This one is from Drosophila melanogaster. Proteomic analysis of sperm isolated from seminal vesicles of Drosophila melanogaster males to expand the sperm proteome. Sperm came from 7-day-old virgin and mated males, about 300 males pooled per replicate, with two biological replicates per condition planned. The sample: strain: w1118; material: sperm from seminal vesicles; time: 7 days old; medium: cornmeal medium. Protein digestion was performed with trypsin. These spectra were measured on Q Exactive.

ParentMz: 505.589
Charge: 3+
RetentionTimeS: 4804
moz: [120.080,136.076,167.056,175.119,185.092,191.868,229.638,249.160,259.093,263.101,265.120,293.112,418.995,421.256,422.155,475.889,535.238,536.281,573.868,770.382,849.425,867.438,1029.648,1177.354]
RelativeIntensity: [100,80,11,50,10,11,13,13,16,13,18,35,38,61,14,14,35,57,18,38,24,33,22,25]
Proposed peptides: {"IYEEIPSFDFVR": "99%"}
Mods: none
Molecular formula: C72H103N15O21
Monoisotopic mass: 1513.7453 Da
Cleavages seen: 6 of 11
Species: Drosophila melanogaster
Observed mass: 1513.745 Da
Identified fragments:
120.080,immonium F
136.076,immonium Y
421.256,y3
536.281,y4
175.119,y1
770.382,y6
535.238,b4
293.112,int(YE)
867.438,y7
849.425,y7-H2O
265.120,int(YE-CO)
259.093,int(EE)
422.155,int(YEE)
249.160,a2
263.101,int(FD)
185.092,int(PS)